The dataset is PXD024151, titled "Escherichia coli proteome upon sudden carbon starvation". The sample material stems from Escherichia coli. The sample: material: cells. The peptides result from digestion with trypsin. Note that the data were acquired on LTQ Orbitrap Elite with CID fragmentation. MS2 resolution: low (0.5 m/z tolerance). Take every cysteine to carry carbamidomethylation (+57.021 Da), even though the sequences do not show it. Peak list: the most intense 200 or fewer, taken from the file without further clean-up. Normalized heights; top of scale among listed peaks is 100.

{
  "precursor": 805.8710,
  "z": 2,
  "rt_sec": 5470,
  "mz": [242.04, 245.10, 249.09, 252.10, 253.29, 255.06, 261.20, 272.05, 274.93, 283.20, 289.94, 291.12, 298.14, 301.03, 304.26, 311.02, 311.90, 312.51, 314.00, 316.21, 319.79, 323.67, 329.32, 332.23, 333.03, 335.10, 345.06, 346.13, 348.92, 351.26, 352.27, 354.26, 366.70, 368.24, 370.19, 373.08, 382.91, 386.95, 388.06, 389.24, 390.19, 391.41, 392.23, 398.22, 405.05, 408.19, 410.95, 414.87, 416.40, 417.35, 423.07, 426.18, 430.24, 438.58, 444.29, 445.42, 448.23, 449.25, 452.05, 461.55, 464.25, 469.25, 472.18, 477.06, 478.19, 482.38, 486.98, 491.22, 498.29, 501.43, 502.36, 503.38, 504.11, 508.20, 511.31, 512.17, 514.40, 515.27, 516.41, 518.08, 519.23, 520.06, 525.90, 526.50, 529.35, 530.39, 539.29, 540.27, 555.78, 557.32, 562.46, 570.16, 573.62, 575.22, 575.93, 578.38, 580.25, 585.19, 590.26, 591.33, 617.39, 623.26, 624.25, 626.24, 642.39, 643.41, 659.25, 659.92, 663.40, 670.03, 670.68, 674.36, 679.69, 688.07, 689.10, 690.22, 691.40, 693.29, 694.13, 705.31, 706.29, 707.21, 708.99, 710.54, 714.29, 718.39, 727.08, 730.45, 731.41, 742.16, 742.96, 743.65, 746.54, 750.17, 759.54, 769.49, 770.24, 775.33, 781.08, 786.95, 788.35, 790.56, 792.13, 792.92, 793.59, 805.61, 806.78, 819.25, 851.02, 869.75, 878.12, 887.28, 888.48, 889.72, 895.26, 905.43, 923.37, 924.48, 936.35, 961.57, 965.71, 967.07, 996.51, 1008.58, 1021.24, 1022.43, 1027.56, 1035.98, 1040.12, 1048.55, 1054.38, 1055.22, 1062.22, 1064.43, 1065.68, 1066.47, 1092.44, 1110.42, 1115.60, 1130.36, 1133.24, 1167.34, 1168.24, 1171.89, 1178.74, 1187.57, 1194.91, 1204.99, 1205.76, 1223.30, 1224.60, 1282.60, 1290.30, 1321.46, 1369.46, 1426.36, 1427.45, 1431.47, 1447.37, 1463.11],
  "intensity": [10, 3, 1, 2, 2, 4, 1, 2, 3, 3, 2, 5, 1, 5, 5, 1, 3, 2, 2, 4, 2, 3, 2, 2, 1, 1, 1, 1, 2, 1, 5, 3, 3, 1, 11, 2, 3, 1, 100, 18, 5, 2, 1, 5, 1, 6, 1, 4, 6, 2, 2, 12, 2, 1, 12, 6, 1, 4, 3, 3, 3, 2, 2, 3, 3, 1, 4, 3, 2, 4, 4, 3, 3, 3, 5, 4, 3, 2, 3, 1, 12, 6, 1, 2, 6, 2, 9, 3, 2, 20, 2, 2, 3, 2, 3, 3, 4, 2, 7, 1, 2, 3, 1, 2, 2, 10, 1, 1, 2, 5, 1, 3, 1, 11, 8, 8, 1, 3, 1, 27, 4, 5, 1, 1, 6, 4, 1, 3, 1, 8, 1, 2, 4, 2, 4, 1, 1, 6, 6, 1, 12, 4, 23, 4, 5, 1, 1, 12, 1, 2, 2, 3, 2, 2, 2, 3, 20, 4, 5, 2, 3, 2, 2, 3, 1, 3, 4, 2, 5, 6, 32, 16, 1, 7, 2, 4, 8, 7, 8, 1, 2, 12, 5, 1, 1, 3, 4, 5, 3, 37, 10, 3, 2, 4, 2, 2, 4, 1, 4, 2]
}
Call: IAGSDIMMSDAMPSGK (secure, 99%)
Formula: C65H111N17O24S3 | Calculated mass: 1609.7150 Da | Mass error: +7.7 ppm | Bonds covered: 11 of 15 | Source protein: Protein YjdN (yjdN, P16681) | Residues: 66-81 | Observed mass: 1609.727 Da
Ion assignments: b3 at 242.04, y3 at 291.12, a4 at 301.03, y4-H2O at 370.19, y4 at 388.06, y4 M+1 at 389.24, b5-H2O at 426.18, b5 at 444.29, y5 at 519.23, b6-H2O at 539.29, b6-H2O M+1 at 540.27, b6 at 557.32, y6 at 590.26, y6 M+1 at 591.33, b7 or y7-NH3 at 688.07, y7 at 705.31, y7 M+1 at 706.29, y8 at 792.13, b8 at 819.25, y9 at 923.37, y9 M+1 at 924.48, y10 at 1054.38, y10 M+1 at 1055.22, b11 at 1092.44, y11 at 1167.34, y11 M+1 at 1168.24, b12 at 1223.30, y12 at 1282.60, y13 at 1369.46